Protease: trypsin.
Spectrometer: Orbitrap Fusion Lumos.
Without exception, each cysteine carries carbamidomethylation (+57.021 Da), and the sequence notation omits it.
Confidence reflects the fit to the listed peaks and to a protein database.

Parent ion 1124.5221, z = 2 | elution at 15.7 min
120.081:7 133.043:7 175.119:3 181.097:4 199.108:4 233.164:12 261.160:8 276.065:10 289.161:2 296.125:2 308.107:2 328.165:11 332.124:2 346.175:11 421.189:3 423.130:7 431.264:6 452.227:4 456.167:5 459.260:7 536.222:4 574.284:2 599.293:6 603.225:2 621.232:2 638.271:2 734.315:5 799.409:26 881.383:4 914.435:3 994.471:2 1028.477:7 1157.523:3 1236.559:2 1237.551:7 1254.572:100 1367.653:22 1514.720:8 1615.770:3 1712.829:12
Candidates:
1) LFCDPTFLPENDSLFYNR (confidence 0.99)
PTMs: only the fixed ones
Theoretical neutral mass: 2247.0307 Da
Intensity explained: 93%
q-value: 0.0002
Assigned peaks:
120.081 7 imm F
133.043 7 imm C(cam)
175.119 3 y1
181.097 4 int PT-H2O
199.108 4 int PT
233.164 12 a2
261.160 8 b2
276.065 10 int CD
289.161 2 y2
296.125 2 ?
308.107 2 int FC
328.165 11 int PTF-H2O
332.124 2 ?
346.175 11 int PTF
421.189 3 b3
423.130 7 int FCD
431.264 6 ?
452.227 4 y3
456.167 5 ?
459.260 7 int PTFL
536.222 4 b4
574.284 2 ?
599.293 6 y4
603.225 2 ?
621.232 2 ?
638.271 2 ?
734.315 5 b6
799.409 26 y6
881.383 4 b7
914.435 3 y7
994.471 2 b8
1028.477 7 y8
1157.523 3 y9
1236.559 2 y10-H2O
1237.551 7 y10-NH3
1254.572 100 y10
1367.653 22 y11
1514.720 8 y12
1615.770 3 y13
1712.829 12 y14